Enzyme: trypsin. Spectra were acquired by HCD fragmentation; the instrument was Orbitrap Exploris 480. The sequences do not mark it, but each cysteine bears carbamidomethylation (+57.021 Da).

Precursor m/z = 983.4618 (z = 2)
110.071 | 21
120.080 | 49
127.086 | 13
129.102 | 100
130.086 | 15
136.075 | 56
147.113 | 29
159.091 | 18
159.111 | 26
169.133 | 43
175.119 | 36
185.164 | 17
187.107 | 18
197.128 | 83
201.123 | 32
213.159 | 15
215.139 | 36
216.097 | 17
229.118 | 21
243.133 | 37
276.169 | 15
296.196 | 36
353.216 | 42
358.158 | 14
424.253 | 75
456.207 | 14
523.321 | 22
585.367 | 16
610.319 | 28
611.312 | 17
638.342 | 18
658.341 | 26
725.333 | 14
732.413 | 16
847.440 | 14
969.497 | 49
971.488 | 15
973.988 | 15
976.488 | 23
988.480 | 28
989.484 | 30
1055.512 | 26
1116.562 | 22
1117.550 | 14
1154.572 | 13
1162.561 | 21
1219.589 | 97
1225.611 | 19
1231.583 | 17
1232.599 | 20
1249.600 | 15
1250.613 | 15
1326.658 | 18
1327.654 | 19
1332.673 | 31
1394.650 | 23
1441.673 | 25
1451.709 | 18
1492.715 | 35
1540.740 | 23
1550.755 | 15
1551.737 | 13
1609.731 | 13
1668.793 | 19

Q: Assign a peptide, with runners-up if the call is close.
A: SVTDACIGWEDTETILR
Est. probability: 0.99

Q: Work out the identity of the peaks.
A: 159.091 imm W, 159.111 a2, 175.119 y1, 187.107 b2, 456.207 b5-18, 658.341 y11-17^2, 732.413 y6, 847.440 y7, 976.488 y8, 1162.561 y9, 1219.589 y10, 1332.673 y11, 1492.715 y12

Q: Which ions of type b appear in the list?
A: b2.

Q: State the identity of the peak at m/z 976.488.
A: Peak m/z 976.488 -> y8: the last 8 residues (EDTETILR), charge 1+.

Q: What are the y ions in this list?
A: y1, y6, y7, y8, y9, y10, y11 and y12.